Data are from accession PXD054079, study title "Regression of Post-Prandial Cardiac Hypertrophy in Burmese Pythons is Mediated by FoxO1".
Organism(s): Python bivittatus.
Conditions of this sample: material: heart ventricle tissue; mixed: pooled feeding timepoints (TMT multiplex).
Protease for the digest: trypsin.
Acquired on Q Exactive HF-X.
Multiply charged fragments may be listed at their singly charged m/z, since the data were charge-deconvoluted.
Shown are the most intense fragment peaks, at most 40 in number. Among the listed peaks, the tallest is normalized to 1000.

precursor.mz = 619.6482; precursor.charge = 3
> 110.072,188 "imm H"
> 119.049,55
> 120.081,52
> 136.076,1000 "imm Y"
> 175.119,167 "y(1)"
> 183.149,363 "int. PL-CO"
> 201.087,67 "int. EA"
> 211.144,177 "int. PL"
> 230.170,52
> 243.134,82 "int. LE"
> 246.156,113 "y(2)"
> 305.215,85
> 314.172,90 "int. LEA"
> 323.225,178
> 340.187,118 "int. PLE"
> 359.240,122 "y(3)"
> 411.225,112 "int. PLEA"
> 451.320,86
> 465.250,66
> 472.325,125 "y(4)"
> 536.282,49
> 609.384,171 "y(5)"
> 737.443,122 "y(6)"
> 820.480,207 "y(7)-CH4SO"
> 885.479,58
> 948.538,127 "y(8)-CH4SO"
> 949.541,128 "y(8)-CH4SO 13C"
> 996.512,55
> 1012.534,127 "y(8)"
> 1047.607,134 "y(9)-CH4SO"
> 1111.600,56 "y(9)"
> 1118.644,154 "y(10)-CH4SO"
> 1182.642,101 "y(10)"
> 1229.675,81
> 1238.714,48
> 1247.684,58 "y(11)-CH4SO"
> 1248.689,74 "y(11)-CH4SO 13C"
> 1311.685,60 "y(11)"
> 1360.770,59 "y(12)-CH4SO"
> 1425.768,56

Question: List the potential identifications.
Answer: GDYPLEAVQM(ox)QHLIAR (confidence 0.99)

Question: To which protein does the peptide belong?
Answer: Pyruvate kinase (PKM, A0A9F2Q4F9), residues 363 to 378.